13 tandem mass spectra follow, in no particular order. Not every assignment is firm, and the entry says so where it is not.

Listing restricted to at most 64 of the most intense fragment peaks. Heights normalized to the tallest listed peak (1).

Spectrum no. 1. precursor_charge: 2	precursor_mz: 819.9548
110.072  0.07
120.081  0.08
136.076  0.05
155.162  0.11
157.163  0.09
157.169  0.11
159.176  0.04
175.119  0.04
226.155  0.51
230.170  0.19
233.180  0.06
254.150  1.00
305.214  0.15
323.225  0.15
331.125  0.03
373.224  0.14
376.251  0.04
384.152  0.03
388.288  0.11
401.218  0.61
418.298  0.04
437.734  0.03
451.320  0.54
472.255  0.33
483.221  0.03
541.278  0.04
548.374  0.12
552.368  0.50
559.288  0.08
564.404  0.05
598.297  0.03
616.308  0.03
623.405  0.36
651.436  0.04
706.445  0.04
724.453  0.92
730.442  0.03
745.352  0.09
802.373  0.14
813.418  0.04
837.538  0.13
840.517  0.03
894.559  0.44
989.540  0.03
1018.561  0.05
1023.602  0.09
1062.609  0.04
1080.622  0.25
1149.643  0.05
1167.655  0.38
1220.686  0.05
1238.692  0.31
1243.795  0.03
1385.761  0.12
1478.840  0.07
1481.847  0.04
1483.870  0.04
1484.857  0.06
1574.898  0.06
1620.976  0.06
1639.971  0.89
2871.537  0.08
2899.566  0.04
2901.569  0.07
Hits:
  (tmtpro)-SYVNM(ox)TATK(tmtpro) (45%)
  something else (55%)
Fragment assignments: {"y1": 451.320, "y2": 552.368, "y3": 623.405, "y4": 724.453, "y4-H2O": 706.445, "imm(Y)": 136.076, "intact tag": 305.214}

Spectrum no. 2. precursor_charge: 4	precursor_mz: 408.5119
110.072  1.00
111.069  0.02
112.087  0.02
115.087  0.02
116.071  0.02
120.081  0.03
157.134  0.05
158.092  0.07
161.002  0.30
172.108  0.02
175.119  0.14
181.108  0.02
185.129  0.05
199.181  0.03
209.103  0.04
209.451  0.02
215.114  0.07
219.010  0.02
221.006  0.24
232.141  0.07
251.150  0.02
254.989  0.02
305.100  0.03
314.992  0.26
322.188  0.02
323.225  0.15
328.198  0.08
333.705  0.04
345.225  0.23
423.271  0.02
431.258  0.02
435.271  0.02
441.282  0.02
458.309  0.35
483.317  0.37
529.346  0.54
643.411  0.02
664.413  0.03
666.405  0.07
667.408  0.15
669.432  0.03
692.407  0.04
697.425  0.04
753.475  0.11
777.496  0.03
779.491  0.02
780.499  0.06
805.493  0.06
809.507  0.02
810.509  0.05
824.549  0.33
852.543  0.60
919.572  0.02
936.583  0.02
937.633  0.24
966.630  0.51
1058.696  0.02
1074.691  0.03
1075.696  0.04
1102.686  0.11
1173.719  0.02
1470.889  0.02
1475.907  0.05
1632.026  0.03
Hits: unidentified

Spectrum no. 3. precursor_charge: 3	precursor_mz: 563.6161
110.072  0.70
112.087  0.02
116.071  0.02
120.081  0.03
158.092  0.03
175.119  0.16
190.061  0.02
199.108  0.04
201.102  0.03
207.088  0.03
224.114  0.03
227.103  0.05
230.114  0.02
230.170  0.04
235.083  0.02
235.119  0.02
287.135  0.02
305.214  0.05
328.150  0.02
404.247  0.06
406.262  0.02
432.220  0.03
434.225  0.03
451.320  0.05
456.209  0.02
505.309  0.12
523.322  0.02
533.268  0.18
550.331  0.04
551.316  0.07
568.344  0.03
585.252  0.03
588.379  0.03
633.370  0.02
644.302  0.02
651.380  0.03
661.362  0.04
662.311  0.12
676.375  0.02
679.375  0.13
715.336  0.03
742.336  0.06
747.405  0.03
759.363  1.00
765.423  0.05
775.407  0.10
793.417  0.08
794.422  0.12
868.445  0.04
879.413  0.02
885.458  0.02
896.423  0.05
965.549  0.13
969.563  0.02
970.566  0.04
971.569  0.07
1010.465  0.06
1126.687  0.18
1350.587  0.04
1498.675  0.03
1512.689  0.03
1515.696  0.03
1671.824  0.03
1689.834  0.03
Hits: none found

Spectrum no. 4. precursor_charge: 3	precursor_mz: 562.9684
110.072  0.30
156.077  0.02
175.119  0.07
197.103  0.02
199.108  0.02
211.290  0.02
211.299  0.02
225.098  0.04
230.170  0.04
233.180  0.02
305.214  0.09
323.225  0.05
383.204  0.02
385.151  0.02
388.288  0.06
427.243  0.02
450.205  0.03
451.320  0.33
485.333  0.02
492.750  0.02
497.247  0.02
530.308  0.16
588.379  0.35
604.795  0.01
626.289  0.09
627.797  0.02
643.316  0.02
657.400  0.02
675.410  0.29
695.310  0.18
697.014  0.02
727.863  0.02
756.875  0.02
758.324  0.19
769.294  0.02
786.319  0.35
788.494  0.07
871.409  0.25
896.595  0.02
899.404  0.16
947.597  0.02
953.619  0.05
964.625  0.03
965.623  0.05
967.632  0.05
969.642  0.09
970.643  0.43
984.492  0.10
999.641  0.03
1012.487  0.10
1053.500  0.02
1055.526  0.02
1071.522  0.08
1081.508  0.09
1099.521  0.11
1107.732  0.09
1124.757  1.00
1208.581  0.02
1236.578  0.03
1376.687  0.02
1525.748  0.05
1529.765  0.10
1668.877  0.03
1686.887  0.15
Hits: no peptide assigned

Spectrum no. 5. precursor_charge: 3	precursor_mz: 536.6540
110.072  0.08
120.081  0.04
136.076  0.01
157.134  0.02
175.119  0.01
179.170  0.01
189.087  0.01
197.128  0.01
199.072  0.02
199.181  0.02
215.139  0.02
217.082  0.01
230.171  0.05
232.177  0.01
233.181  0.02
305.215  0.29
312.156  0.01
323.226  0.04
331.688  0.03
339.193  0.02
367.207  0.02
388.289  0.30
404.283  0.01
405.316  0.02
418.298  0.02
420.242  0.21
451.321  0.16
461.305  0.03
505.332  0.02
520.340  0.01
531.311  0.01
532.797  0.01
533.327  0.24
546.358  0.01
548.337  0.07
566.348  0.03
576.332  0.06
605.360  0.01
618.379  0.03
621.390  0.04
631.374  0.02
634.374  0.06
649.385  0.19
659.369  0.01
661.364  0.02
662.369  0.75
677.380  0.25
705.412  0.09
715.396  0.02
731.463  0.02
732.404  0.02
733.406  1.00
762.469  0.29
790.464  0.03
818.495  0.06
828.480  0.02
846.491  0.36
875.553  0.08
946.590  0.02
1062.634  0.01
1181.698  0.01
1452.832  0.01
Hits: unassigned

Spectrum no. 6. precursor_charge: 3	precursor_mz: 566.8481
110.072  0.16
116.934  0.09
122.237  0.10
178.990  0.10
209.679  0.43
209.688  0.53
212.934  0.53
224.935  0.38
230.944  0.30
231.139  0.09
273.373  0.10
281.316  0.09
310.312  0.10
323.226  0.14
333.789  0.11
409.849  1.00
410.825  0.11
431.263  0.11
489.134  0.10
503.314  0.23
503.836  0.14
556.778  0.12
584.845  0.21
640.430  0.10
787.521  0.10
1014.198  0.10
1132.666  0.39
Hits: not identified

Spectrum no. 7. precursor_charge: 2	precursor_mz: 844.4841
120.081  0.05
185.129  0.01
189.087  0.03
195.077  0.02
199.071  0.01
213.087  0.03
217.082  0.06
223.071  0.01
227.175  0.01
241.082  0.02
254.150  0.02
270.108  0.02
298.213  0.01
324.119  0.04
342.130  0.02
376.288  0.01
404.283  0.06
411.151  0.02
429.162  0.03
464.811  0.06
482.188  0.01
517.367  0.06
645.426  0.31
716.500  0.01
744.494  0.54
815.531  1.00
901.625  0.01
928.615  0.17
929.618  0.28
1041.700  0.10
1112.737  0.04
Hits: unidentified

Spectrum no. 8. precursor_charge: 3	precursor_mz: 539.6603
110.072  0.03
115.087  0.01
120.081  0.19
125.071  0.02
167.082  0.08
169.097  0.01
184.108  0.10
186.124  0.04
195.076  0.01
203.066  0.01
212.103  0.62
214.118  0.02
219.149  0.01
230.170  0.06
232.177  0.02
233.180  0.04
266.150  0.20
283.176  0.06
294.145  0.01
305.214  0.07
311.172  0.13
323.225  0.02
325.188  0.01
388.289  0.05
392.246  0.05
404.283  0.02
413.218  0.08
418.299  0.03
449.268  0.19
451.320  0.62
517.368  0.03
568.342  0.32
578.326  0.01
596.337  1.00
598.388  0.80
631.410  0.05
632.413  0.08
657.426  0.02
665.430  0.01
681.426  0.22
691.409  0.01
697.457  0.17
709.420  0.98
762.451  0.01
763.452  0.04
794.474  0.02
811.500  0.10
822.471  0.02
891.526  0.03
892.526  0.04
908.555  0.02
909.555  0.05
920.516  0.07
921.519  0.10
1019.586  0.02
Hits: unidentified

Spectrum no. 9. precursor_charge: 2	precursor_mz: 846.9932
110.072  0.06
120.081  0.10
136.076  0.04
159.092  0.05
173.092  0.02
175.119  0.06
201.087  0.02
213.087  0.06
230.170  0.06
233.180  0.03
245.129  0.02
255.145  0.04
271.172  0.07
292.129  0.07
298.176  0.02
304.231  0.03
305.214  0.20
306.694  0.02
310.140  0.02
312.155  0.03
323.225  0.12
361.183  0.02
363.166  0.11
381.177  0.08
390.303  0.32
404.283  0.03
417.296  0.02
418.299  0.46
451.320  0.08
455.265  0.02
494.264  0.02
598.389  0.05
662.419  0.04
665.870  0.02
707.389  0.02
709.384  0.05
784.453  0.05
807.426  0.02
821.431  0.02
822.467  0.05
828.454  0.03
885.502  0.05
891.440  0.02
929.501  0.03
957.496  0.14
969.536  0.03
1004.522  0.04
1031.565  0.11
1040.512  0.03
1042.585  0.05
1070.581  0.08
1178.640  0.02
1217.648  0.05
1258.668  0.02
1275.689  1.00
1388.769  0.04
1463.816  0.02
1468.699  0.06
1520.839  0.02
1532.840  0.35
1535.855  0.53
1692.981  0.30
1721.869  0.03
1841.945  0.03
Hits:
  (tmtpro)-IPFPLSWYLPR (70%)
  something else (30%)
Fragment assignments: {"y1": 175.119, "y6": 821.431, "y8": 1031.565, "y9": 1178.640, "y10": 1275.689, "b1": 418.299, "b3": 662.419, "y2-NH3": 255.145, "y10-NH3": 1258.668, "a1": 390.303, "prec": 1692.981, "internal PF": 245.129, "internal PLS": 298.176, "internal PFPL": 455.265, "imm(F)": 120.081, "imm(Y)": 136.076, "imm(W)": 159.092, "intact tag": 305.214}

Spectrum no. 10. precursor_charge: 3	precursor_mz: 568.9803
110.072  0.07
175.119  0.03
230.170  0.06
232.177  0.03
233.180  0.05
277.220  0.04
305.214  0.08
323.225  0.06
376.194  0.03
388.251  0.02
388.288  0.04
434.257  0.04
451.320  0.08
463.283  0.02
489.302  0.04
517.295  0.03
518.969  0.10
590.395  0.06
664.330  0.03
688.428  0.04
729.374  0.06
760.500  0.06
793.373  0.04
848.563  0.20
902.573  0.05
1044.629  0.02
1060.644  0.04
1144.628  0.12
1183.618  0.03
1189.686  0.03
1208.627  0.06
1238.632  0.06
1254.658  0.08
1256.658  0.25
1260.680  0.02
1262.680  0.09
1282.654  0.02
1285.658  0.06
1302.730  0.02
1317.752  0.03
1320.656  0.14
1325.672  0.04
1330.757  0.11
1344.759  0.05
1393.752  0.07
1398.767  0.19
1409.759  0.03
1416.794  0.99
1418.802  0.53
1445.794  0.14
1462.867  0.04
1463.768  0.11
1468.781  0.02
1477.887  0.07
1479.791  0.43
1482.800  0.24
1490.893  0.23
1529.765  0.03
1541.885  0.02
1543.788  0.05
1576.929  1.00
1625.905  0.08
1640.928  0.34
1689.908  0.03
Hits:
  (tmtpro)-M(ox)EM(ox)EAGLRK(tmtpro) (45%)
  something else (55%)
Fragment assignments: {"y1": 451.320, "y5": 848.563, "y6++": 489.302, "y2-NH3": 590.395, "y4-NH3": 760.500, "y7-CH4SO": 1060.644, "y8-CH4SO": 1189.686, "b2-CH4SO": 517.295, "b3-CH4SO": 664.330, "b4-CH4SO": 793.373, "intact tag": 305.214}

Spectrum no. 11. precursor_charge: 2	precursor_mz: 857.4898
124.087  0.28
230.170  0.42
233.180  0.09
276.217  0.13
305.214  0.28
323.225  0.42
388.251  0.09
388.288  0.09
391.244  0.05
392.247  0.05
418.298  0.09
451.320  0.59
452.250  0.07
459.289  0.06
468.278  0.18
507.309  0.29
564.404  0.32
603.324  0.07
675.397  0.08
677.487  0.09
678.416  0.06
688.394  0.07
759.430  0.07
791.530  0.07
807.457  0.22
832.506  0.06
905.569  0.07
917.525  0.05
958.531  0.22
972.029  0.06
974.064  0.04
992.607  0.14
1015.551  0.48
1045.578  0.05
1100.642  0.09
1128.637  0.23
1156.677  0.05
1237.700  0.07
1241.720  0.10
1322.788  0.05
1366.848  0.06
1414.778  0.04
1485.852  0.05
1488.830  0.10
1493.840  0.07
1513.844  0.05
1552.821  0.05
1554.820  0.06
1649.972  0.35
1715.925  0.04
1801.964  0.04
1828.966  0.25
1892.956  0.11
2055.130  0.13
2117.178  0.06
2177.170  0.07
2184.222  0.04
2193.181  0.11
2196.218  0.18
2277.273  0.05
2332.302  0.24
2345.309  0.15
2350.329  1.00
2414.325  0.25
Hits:
  (tmtpro)-IQELEQM(ox)AK(tmtpro) (60%)
  something else (40%)
Fragment assignments: {"y1": 451.320, "b1": 418.298, "b3": 675.397, "b5": 917.525, "b6": 1045.578, "intact tag": 305.214}

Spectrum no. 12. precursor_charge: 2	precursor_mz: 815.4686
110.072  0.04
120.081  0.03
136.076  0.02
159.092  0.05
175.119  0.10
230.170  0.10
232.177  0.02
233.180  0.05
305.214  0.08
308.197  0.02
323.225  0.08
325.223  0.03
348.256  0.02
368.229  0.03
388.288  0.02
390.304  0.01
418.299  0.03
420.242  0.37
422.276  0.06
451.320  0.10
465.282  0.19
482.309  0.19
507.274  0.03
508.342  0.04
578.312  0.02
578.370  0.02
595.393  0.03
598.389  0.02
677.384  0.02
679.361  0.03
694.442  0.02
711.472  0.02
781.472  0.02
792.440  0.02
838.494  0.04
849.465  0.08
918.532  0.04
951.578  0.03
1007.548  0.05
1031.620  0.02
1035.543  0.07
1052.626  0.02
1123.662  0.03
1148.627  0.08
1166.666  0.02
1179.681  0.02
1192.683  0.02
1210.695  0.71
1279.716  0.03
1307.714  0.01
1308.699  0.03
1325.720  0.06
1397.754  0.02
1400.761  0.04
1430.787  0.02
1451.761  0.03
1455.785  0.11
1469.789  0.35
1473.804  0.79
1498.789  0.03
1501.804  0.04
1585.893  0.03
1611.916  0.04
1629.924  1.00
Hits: unknown

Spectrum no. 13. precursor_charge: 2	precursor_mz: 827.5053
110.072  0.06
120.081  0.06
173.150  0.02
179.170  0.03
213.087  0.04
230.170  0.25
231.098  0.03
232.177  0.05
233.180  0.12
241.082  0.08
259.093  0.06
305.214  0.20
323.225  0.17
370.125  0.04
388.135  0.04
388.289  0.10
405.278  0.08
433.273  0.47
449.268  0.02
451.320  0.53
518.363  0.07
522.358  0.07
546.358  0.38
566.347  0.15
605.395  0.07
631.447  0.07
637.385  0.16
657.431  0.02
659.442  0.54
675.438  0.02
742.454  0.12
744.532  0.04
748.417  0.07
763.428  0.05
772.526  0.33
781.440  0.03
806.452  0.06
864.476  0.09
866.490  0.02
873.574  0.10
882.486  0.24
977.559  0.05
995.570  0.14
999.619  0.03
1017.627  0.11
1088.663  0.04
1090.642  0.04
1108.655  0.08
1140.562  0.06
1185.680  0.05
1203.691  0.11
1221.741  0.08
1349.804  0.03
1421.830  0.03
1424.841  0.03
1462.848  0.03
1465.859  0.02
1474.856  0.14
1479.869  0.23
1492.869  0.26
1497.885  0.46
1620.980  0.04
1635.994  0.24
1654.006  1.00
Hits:
  (tmtpro)-QLILSDASAK(tmtpro) (45%)
  (tmtpro)-LQILSDASAK(tmtpro) (25%)
  something else (30%)
These differ by one swap of neighbours.
Fragment assignments under the best match: {"y1": 451.320, "y2": 522.358, "y6": 882.486, "y7": 995.570, "y8": 1108.655, "y9": 1221.741, "b1": 433.273, "b2": 546.358, "b3": 659.442, "b4": 772.526, "b9": 1203.691, "y6-H2O": 864.476, "y7-H2O": 977.559, "y8-H2O": 1090.642, "b9-H2O": 1185.680, "a1": 405.278, "a2": 518.363, "a3": 631.447, "a4": 744.532, "prec": 1654.006, "intact tag": 305.214}

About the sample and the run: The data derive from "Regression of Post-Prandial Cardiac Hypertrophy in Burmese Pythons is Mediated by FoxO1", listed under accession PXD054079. The sample was taken from Python bivittatus. Proteins were cut into peptides with trypsin. Data were collected on Q Exactive HF-X. The software merged each recognised isotope cluster into one peak at charge 1.